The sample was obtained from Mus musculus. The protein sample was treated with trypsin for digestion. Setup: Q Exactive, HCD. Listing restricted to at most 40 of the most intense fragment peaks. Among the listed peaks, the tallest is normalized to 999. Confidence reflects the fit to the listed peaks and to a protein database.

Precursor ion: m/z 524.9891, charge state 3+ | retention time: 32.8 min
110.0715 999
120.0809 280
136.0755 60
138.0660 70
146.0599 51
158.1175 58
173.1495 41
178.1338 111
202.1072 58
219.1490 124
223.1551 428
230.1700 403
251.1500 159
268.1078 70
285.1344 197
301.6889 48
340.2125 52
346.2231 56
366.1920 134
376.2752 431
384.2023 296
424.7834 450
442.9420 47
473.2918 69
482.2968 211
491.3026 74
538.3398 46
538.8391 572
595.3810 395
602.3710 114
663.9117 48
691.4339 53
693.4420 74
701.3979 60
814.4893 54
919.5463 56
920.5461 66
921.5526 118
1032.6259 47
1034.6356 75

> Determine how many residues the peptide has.
Its length is 9 residues.

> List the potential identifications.
VFHILDK(tmt)DK(tmt) (confident)

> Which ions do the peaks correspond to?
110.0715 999 H immonium
120.0809 280 F immonium
136.0755 60 unassigned
138.0660 70 unassigned
146.0599 51 unassigned
158.1175 58 unassigned
173.1495 41 unassigned
178.1338 111 unassigned
202.1072 58 unassigned
219.1490 124 a2
223.1551 428 internal HI-28
230.1700 403 whole tag
251.1500 159 internal HI
268.1078 70 unassigned
285.1344 197 internal FH
301.6889 48 unassigned
340.2125 52 unassigned
346.2231 56 unassigned
366.1920 134 b3-18
376.2752 431 y1
384.2023 296 b3
424.7834 450 y3^2
442.9420 47 y7^3
473.2918 69 y2-18
482.2968 211 y4^2
491.3026 74 y2
538.3398 46 unassigned
538.8391 572 y5^2
595.3810 395 y6^2
602.3710 114 unassigned
663.9117 48 y7^2
691.4339 53 unassigned
693.4420 74 unassigned
701.3979 60 internal LDK(tmt)D
814.4893 54 unassigned
919.5463 56 unassigned
920.5461 66 unassigned
921.5526 118 unassigned
1032.6259 47 unassigned
1034.6356 75 unassigned